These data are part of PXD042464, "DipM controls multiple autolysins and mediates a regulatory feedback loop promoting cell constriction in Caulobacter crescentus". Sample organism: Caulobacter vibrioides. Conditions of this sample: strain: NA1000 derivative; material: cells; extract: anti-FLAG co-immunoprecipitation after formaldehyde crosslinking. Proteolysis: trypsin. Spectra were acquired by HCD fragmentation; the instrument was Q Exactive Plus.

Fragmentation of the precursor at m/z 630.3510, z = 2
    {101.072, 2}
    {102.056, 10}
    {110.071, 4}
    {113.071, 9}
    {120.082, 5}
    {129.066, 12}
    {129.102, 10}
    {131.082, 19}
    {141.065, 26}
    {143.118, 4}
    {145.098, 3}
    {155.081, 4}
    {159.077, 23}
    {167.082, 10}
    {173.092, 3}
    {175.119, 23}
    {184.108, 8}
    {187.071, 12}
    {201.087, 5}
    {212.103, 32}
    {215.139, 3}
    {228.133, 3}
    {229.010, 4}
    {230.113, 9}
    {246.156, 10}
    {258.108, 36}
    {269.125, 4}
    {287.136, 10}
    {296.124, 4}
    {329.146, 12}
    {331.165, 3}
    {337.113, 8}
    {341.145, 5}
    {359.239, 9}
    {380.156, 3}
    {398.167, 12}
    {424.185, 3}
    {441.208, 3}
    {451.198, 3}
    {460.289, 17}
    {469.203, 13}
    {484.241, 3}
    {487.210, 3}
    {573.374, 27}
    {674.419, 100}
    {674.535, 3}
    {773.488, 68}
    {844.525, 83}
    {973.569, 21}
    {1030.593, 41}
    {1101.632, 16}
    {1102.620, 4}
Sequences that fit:
1. GTAGEAVTLTIAR - 99%
Mods: none
Elemental formula: C53H94N16O19
Error: -0.5 ppm
Bond coverage: 11 of 12
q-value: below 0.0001
Organism: Caulobacter vibrioides
Neutral mass: 1258.687 Da
Explained peaks: AG-CO internal (101.07); imm E (102.06); AG internal (129.07); a2 (131.08); b2-H2O (141.07); TA-CO internal (145.10); TA-H2O internal (155.08); b2 (159.08); TA internal (173.09); y1 (175.12); GE internal (187.07); EA internal (201.09); b3-H2O (212.10); TL internal (215.14); b3 (230.11); y2 (246.16); AGE internal (258.11); b4-H2O (269.13); b4 (287.14); AGEA internal (329.15); y3 (359.24); b5-H2O (398.17); y4 (460.29); b6-H2O (469.20); b6 (487.21); y5 (573.37); y6 (674.42); y7 (773.49); y8 (844.53); y9 (973.57); y10 (1030.59); y11 (1101.63)